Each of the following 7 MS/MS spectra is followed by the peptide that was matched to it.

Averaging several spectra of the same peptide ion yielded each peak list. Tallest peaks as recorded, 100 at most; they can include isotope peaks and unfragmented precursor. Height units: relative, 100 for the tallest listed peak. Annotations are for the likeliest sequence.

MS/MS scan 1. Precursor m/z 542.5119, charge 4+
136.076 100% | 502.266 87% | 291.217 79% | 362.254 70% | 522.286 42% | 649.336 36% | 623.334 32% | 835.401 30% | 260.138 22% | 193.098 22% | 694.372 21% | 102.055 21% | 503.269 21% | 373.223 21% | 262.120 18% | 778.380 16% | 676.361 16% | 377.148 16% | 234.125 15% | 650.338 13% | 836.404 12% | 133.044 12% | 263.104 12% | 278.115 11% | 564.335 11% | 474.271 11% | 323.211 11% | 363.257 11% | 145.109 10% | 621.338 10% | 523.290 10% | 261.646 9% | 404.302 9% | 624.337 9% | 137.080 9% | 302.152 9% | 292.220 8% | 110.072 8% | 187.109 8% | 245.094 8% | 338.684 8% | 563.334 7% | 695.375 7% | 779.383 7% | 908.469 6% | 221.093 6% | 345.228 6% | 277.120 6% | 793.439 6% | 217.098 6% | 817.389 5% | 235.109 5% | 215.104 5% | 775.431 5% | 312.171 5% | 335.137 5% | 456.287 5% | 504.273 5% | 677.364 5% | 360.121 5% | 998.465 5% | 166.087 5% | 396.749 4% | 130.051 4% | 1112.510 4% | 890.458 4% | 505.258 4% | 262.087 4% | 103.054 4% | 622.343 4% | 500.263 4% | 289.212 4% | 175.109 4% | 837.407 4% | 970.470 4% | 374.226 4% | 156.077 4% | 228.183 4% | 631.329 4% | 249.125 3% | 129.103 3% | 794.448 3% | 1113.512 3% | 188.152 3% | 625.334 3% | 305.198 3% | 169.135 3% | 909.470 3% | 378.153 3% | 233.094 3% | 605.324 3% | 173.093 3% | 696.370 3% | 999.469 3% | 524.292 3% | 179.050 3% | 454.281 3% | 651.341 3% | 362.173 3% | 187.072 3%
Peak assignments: 291.217: y1 | 362.254: y2 | 522.286: y3 | 261.646: y3^2 | 623.334: y4 | 312.171: y4^2 | 694.372: y5 | 793.439: y6 | 908.469: y7 | 260.138: b1 | 373.223: b2 | 502.266: b3 | 649.336: b4 | 778.380: b5 | 835.401: b6 | 998.465: b7 | 1112.510: b8 | 504.273: y3-18 | 505.258: y3-17 | 605.324: y4-18 | 676.361: y5-18 | 338.684: y5-18^2 | 775.431: y6-18 | 890.458: y7-18 | 631.329: b4-18 | 817.389: b6-18 | 345.228: a2 | 474.271: a3 | 621.338: a4 | 970.470: a7 | 173.093: AT internal | 187.072: EG internal | 187.109: DV-28 internal | 193.098: GY-28 internal | 215.104: DV internal | 221.093: GY internal | 234.125: NF-28 internal | 235.109: FD-28 internal | 249.125: EF-28 internal | 262.087: TC[Carbamidomethyl] internal | 262.120: NF internal | 263.104: FD internal | 277.120: EF internal | 278.115: YN internal | 335.137: GYN internal | 362.173: FDV internal | 377.148: NFD internal | 102.055: imm E | 133.044: imm C(cam) | 136.076: imm Y | 145.109: tag ion | 137.080: imm Y M+1 | 292.220: y1 M+1 | 363.257: y2 M+1 | 374.226: b2 M+1 | 378.153: NFD internal M+1 | 503.269: b3 M+1 | 523.290: y3 M+1 | 524.292: y3 M+2 | 622.343: a4 M+1 | 624.337: y4 M+1 | 625.334: y4 M+2 | 650.338: b4 M+1 | 651.341: b4 M+2 | 677.364: y5-18 M+1 | 695.375: y5 M+1 | 696.370: y5 M+2 | 779.383: b5 M+1 | 794.448: y6 M+1 | 836.404: b6 M+1 | 837.407: b6 M+2 | 909.470: y7 M+1 | 999.469: b7 M+1 | 1113.512: b8 M+1
First choice: [iTRAQ4plex]-DLEFEGYNFDVATC[Carbamidomethyl]AK[iTRAQ4plex] (prob. 99%)
Bond coverage: 15 of 15

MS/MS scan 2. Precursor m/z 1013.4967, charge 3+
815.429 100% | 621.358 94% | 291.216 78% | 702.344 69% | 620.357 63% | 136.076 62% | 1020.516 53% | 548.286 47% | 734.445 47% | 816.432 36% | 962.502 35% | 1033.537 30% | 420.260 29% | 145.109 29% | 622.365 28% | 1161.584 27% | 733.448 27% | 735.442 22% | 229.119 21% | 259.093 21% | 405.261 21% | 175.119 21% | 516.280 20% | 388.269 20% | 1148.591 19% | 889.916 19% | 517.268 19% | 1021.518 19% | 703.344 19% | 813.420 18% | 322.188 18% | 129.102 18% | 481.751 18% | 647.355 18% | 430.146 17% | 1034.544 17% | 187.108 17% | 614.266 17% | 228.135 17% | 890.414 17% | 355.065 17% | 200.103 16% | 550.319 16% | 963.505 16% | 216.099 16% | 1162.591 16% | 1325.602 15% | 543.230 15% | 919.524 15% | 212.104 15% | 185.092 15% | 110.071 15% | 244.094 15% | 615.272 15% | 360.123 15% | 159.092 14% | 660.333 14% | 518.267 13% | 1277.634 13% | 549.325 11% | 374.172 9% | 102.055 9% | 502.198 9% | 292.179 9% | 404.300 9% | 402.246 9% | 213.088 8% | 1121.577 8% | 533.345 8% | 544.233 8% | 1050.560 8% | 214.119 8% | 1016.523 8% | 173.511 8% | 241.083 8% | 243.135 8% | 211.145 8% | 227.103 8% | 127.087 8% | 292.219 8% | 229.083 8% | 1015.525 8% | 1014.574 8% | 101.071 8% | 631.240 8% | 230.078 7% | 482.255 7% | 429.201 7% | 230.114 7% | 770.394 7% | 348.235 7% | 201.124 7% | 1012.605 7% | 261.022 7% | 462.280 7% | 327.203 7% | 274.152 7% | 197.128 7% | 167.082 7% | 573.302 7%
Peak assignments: 291.216: y1 | 420.260: y2 | 533.345: y3 | 733.448: y5 | 919.524: y7 | 1148.591: y10 | 1277.634: y11 | 889.916: y16^2 | 274.152: b1 | 516.280: b3 | 573.302: b4 | 702.344: b5 | 815.429: b6 | 962.502: b7 | 1033.537: b8 | 1161.584: b9 | 402.246: y2-18 | 1015.525: b8-18 | 230.078: GGD internal | 244.094: EGG internal | 429.201: ELGE internal | 502.198: PSMGE internal | 631.240: PSMGEE internal | 101.071: imm Q | 102.055: imm E | 145.109: tag ion | 292.219: y1 M+1 | 703.344: b5 M+1 | 816.432: b6 M+1 | 890.414: y16^2 M+1 | 963.505: b7 M+1 | 1016.523: b8-18 M+1 | 1034.544: b8 M+1 | 1162.591: b9 M+1
First choice: [iTRAQ4plex]-EELGELFAQVPSMGEEGGDADLSIEK[iTRAQ4plex] (prob. 99%)
Bond coverage: 16 of 25

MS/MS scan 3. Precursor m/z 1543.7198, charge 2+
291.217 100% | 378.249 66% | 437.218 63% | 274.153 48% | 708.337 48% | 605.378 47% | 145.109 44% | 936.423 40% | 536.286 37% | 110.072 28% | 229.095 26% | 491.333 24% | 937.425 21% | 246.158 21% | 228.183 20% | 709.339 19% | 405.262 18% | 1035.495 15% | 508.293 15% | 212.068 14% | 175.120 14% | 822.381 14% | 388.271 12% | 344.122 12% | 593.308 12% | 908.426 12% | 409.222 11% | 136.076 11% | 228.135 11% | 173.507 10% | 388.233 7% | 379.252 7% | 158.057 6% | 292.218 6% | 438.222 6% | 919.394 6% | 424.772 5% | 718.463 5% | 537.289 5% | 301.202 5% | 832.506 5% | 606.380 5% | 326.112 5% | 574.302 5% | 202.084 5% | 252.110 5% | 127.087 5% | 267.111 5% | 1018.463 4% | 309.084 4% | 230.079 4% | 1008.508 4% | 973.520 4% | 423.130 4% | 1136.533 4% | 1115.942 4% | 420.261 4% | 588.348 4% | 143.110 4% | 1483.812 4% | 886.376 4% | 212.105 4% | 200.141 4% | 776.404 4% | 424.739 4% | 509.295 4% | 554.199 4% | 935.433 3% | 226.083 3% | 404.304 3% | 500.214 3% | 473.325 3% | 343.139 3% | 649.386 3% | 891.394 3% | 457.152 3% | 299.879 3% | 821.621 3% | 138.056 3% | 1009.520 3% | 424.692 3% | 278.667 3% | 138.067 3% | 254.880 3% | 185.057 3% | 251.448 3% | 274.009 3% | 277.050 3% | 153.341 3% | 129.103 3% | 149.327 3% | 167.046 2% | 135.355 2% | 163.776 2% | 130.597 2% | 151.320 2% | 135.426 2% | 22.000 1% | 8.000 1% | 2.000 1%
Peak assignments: 291.217: y1 | 378.249: y2 | 491.333: y3 | 605.378: y4 | 718.463: y5 | 832.506: y6 | 274.153: b1 | 437.218: b2 | 536.286: b3 | 593.308: b4 | 708.337: b5 | 822.381: b6 | 936.423: b7 | 1035.495: b8 | 1136.533: b9 | 473.325: y3-18 | 588.348: y4-17 | 919.394: b7-17 | 1018.463: b8-17 | 246.158: a1 | 409.222: a2 | 508.293: a3 | 908.426: a7 | 200.141: NI-28 internal | 202.084: SN internal | 228.135: NI internal | 229.095: NN internal | 230.079: DN internal | 343.139: NNN internal | 344.122: DNN internal | 136.076: imm Y | 145.109: tag ion | 292.218: y1 M+1 | 379.252: y2 M+1 | 438.222: b2 M+1 | 509.295: a3 M+1 | 537.289: b3 M+1 | 606.380: y4 M+1 | 709.339: b5 M+1 | 937.425: b7 M+1
First choice: [iTRAQ4plex]-EYVGDNNVTTSNDNMNNNNNINISK[iTRAQ4plex] (prob. 99%)
Bond coverage: 15 of 24

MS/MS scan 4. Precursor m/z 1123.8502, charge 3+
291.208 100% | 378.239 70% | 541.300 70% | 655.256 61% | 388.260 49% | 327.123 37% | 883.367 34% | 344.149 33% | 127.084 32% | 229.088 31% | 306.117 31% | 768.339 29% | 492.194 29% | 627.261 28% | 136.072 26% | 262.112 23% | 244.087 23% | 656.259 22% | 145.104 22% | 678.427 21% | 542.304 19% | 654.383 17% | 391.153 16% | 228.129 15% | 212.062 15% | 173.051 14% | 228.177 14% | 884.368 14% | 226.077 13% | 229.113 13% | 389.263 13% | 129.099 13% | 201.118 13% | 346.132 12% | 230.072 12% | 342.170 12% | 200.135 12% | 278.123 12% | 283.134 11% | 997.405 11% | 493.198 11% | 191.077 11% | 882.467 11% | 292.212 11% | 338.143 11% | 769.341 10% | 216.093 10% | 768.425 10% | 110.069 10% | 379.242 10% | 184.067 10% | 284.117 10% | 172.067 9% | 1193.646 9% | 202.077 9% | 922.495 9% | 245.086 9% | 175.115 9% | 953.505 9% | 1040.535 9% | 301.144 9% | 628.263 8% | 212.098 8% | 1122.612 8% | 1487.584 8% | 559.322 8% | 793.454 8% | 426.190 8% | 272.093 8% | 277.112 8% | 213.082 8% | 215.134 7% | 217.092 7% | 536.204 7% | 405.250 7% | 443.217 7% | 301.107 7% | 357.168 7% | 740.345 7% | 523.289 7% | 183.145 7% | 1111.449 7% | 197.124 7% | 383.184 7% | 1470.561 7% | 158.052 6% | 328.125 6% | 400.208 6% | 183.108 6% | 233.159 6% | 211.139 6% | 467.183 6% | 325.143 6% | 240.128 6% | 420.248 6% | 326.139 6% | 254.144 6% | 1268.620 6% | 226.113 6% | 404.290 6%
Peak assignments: 291.208: y1 | 378.239: y2 | 541.300: y3 | 654.383: y4 | 768.425: y5 | 882.467: y6 | 953.505: y7 | 1040.535: y8 | 1268.620: y10 | 523.289: y3-18 | 342.170: INN internal | 357.168: NEI internal | 391.153: FNE internal | 136.072: imm Y | 145.104: tag ion | 292.212: y1 M+1 | 379.242: y2 M+1 | 542.304: y3 M+1
First choice: [iTRAQ4plex]-C[Pyro-carbamidomethyl]W[Oxidation]YLDNNNFDIFNEINNSANNIYSK[iTRAQ4plex] (prob. 90%)
Bond coverage: 9 of 24

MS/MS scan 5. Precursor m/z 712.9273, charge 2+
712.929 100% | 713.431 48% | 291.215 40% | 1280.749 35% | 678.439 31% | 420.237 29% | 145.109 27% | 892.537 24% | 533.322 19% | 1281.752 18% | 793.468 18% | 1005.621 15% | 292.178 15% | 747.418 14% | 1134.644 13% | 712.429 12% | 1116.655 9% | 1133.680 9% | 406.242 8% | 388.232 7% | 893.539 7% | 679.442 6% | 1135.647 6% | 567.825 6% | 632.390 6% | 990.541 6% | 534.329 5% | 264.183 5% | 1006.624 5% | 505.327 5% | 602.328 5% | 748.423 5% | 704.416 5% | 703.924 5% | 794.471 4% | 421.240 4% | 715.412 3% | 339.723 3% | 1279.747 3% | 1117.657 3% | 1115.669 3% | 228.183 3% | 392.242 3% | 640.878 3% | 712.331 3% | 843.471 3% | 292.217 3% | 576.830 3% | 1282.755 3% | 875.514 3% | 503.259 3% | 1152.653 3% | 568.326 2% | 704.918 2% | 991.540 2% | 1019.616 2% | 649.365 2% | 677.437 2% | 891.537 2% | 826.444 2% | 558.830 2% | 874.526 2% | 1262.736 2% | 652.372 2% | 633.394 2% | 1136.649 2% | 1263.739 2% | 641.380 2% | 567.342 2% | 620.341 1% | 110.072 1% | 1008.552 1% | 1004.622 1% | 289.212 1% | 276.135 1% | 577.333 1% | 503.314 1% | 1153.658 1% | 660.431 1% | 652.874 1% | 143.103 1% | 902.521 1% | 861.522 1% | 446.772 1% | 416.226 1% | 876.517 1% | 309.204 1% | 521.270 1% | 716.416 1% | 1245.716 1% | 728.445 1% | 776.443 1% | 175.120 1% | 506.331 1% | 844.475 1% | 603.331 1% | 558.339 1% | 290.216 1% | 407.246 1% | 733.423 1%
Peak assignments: 291.215: y1 | 406.242: y2 | 678.439: y3 | 793.468: y4 | 892.537: y5 | 446.772: y5^2 | 1005.621: y6 | 503.314: y6^2 | 1133.680: y7 | 567.342: y7^2 | 292.178: b1 | 420.237: b2 | 533.322: b3 | 632.390: b4 | 747.418: b5 | 1019.616: b6 | 1134.644: b7 | 567.825: b7^2 | 388.232: y2-18 | 660.431: y3-18 | 776.443: y4-17 | 874.526: y5-18 | 875.514: y5-17 | 1115.669: y7-18 | 558.339: y7-18^2 | 264.183: a1 | 392.242: a2 | 505.327: a3 | 703.924: prec-18^2 | 704.416: prec-17^2 | 712.929: prec^2 | 503.259: DK[iTRAQ4plex]D internal | 602.328: VDK[iTRAQ4plex]D internal | 145.109: tag ion | 292.217: y1 M+1 | 407.246: y2 M+1 | 421.240: b2 M+1 | 506.331: a3 M+1 | 534.329: b3 M+1 | 568.326: b7^2 M+1 | 603.331: VDK[iTRAQ4plex]D internal M+1 | 633.394: b4 M+1 | 679.442: y3 M+1 | 704.918: prec-17^2 M+1 | 713.431: prec^2 M+1 | 748.423: b5 M+1 | 794.471: y4 M+1 | 876.517: y5-17 M+1 | 893.539: y5 M+1 | 1006.624: y6 M+1 | 1135.647: b7 M+1 | 1136.649: b7 M+2
First choice: [iTRAQ4plex]-FQIVDK[iTRAQ4plex]DK[iTRAQ4plex] (prob. 99%)
Bond coverage: 7 of 7

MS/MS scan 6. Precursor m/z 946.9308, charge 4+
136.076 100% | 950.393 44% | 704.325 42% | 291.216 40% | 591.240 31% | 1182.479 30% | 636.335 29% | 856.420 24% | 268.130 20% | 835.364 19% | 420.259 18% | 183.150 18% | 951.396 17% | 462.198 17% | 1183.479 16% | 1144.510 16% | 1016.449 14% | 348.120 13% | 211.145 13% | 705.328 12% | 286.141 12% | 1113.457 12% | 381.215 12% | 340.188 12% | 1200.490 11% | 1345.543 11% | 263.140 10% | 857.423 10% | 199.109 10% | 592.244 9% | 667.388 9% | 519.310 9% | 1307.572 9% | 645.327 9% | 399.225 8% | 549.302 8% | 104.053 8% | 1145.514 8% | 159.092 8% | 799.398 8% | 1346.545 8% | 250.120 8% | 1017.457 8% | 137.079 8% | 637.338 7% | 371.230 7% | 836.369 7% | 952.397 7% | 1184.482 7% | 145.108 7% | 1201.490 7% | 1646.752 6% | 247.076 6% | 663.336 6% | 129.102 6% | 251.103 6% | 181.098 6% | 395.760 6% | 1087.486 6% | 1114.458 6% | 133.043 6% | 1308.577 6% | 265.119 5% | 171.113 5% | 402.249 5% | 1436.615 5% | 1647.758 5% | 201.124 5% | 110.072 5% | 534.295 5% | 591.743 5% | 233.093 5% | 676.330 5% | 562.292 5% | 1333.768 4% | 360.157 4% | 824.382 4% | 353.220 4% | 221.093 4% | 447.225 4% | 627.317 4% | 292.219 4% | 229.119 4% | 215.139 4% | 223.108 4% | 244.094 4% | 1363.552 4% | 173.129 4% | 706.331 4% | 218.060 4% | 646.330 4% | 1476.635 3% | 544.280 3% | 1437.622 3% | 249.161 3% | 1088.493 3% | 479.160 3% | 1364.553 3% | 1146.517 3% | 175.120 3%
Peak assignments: 291.216: y1 | 420.259: y2 | 549.302: y3 | 636.335: y4 | 799.398: y5 | 856.420: y6 | 1016.449: y7 | 1087.486: y8 | 1144.510: y9 | 1307.572: y10 | 1436.615: y11 | 1646.752: y13 | 462.198: b3 | 591.240: b4 | 704.325: b5 | 835.364: b6 | 950.393: b7 | 1113.457: b8 | 1200.490: b9 | 1363.552: b10 | 1476.635: b11 | 402.249: y2-18 | 1182.479: b9-18 | 1345.543: b10-18 | 676.330: a5 | 171.113: PT-28 internal | 173.129: SI-28 internal | 181.098: PT-18 internal | 183.150: IP-28 internal | 199.109: PT internal | 201.124: SI internal | 211.145: IP internal | 218.060: C[Carbamidomethyl]G internal | 221.093: YG internal | 223.108: YS-28 internal | 233.093: YS-18 internal | 247.076: MD internal | 251.103: YS internal | 265.119: YT internal | 268.130: PTS-18 internal | 286.141: PTS internal | 340.188: PIE internal | 360.157: IMD internal | 399.225: IPTS internal | 562.292: PTSIY internal | 663.336: PTSIYT internal | 104.053: imm M | 133.043: imm C(cam) | 136.076: imm Y | 145.108: tag ion | 137.079: imm Y M+1 | 292.219: y1 M+1 | 592.244: b4 M+1 | 637.338: y4 M+1 | 705.328: b5 M+1 | 706.331: b5 M+2 | 836.369: b6 M+1 | 857.423: y6 M+1 | 951.396: b7 M+1 | 952.397: b7 M+2 | 1017.457: y7 M+1 | 1088.493: y8 M+1 | 1114.458: b8 M+1 | 1145.514: y9 M+1 | 1146.517: y9 M+2 | 1183.479: b9-18 M+1 | 1184.482: b9-18 M+2 | 1201.490: b9 M+1 | 1308.577: y10 M+1 | 1346.545: b10-18 M+1 | 1364.553: b10 M+1 | 1437.622: y11 M+1 | 1647.758: y13 M+1
First choice: [iTRAQ4plex]-DSDEIMDYSYIPTSIYTPIEYGAC[Carbamidomethyl]GYSEEK[iTRAQ4plex] (prob. 99%)
Bond coverage: 21 of 29

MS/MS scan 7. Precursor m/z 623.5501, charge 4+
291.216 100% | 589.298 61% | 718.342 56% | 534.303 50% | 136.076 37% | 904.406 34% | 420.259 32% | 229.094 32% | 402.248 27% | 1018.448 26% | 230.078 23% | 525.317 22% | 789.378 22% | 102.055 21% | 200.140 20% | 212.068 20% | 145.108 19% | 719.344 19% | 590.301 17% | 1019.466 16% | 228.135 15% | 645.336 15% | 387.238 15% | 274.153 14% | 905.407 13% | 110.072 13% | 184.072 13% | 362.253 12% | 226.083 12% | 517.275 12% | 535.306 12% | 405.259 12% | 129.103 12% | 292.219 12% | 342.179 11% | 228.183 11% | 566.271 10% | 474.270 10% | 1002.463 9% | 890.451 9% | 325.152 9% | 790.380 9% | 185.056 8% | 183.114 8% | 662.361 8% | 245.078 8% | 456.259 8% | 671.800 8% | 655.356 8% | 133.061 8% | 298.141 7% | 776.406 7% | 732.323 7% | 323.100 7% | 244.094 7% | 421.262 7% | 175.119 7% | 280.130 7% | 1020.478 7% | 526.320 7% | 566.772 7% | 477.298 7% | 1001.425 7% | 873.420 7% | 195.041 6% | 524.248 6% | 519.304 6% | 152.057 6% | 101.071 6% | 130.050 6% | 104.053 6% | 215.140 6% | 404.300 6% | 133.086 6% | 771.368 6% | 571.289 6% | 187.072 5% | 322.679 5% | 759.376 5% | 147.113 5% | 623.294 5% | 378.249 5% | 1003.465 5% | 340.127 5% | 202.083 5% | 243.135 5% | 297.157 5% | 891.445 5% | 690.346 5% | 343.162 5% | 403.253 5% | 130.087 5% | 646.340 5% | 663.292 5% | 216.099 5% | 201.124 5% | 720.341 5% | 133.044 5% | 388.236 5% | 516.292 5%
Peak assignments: 291.216: y1 | 420.259: y2 | 534.303: y3 | 662.361: y4 | 776.406: y5 | 890.451: y6 | 274.153: b1 | 387.238: b2 | 474.270: b3 | 589.298: b4 | 718.342: b5 | 789.378: b6 | 904.406: b7 | 1018.448: b8 | 402.248: y2-18 | 516.292: y3-18 | 517.275: y3-17 | 645.336: y4-17 | 322.679: y4-18^2 | 759.376: y5-17 | 873.420: y6-17 | 1002.463: y7-17 | 456.259: b3-18 | 571.289: b4-18 | 771.368: b6-18 | 1001.425: b8-17 | 690.346: a5 | 183.114: LS-18 internal | 187.072: AD internal | 200.140: NL-28 internal | 201.124: LS internal | 202.083: DN-28 internal | 215.140: IE-28 internal | 216.099: EN-28 internal | 226.083: EN-18 internal | 228.135: NL internal | 229.094: NN internal | 230.078: DN internal | 243.135: IE internal | 244.094: EN internal | 245.078: DE internal | 342.179: NLN internal | 343.162: DNL internal | 101.071: imm Q | 102.055: imm E | 145.108: tag ion | 292.219: y1 M+1 | 388.236: b2 M+1 | 403.253: y2-18 M+1 | 421.262: y2 M+1 | 535.306: y3 M+1 | 590.301: b4 M+1 | 646.340: y4-17 M+1 | 719.344: b5 M+1 | 720.341: b5 M+2 | 790.380: b6 M+1 | 891.445: y6 M+1 | 905.407: b7 M+1 | 1003.465: y7-17 M+1 | 1019.466: b8 M+1 | 1020.478: b8 M+2
First choice: [iTRAQ4plex]-ELSDEADNLNNIENNQNEK[iTRAQ4plex] (prob. 99%)
Bond coverage: 14 of 18

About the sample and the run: Derived from Plasmodium falciparum. Fragmented by HCD.